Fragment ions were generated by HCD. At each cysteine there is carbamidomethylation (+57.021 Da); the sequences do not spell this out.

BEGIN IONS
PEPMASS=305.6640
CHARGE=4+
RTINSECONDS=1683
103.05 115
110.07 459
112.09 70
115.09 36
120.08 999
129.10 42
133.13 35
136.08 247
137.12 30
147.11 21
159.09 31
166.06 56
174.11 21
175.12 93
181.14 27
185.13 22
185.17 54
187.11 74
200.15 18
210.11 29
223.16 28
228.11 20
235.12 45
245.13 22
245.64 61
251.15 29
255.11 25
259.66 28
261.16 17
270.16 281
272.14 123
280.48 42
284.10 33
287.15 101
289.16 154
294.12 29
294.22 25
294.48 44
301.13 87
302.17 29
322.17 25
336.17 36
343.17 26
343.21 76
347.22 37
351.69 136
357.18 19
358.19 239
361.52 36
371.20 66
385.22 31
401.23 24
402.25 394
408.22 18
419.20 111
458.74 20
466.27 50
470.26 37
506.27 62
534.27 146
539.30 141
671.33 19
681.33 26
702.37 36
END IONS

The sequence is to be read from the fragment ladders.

The neutral mass is 1218.627 Da for the 4+ precursor at m/z 305.6640.

y-ion ladder, read starting at the C-terminus, from H2O plus a proton (19.018):
y1 175.12: +156.10 = R
y2 289.16: +114.04 = N
y3 402.25: +113.09 = L/I
y4 539.30: +137.05 = H
y5 702.37: +163.07 = Y
Difference between MH+ and the last y ion: 517.26 = an unread stretch

b-ion series, N-terminus onward, starting at 1.007 (a proton):
b(n) 419.20: +418.19 = an unread stretch
b(n) 681.33: +262.13 = a gap that may be V + Y (this step gives no order)

b 419.20 plus y 702.37 differs from the neutral mass plus two protons by 99.07 = V

Together the steps give <418.19>VYHLNR, with each open stretch written as its mass. Any L could be I.

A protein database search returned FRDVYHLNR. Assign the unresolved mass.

418.19 Da is FRD, whose residues add up to 418.196.
The peptide's calculated mass is 1218.626 Da.

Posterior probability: 0.99
Fragment annotation: immonium H at 110.07, immonium R-NH3 at 112.09, immonium F at 120.08, immonium Y at 136.08, y1 at 175.12, b3²⁺ at 210.11, internal-HL-CO at 223.16, internal-HL at 251.15, y4²⁺ at 270.16, y2-NH3 at 272.14, b2-NH3 at 287.15, y2 at 289.16, internal-YH at 301.13, y5-NH3²⁺ at 343.17, y5²⁺ at 351.69, y8³⁺ at 358.19, internal-RDV at 371.20, y3-NH3 at 385.22, y3 at 402.25, b3 at 419.20, y7²⁺ at 458.74, internal-RDVY at 534.27, y4 at 539.30, b5 at 681.33, y5 at 702.37